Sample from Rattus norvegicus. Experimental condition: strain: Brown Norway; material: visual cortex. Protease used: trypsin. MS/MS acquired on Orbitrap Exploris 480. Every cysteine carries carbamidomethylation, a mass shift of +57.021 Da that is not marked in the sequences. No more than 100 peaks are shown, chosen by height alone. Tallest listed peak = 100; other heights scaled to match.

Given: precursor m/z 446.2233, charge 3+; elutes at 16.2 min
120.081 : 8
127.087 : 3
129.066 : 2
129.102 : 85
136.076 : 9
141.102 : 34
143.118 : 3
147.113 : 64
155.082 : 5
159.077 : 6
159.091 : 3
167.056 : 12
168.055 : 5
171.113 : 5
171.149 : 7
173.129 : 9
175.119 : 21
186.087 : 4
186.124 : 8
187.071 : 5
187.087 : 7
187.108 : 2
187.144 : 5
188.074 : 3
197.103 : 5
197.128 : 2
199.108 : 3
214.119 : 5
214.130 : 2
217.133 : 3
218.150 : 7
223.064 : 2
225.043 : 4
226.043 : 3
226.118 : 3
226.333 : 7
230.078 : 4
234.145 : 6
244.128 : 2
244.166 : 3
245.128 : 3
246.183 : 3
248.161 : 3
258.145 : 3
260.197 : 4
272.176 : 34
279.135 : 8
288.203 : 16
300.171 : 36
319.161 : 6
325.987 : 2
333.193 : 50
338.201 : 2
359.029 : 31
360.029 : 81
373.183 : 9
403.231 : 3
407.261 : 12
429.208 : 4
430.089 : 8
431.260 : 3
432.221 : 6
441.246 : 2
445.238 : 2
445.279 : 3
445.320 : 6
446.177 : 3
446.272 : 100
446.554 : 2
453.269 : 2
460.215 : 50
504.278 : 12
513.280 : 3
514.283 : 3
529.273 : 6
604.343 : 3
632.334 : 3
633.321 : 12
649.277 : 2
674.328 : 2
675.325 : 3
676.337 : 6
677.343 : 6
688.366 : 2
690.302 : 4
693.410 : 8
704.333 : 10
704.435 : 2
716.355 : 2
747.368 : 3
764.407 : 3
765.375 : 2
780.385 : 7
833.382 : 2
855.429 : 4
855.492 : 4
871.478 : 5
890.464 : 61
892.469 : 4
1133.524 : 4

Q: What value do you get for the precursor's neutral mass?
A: Mass (neutral) 1335.648 Da, computed as (m/z − 1.00728) × 3.

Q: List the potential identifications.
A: RSESPFEGKN[Deamidated]GK
Conf.: 0.99

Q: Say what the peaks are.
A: immonium F 120.081 | y1-H2O 129.102 | y1 147.113 | y2-H2O 186.124 | y2-NH3 187.108 | y5-NH3(2+) 244.128 | b5(2+) 279.135 | y3 319.161 | b3 373.183 | a4 432.221 | b4 460.215 | y5 504.278 | y6 633.321 | a6 676.337 | b6 704.333 | y7 780.385 | b7 833.382 | b10 1133.524

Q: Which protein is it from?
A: Microtubule-associated protein 1B (Map1b, P15205), residues 1417 to 1428.

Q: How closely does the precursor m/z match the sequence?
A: Taking 446.2212 as the calculated m/z, the error equals +4.6 ppm.

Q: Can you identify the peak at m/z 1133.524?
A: The signal at m/z 1133.524 corresponds to b10, namely the first 10 residues (RSESPFEGKN), charge 1+.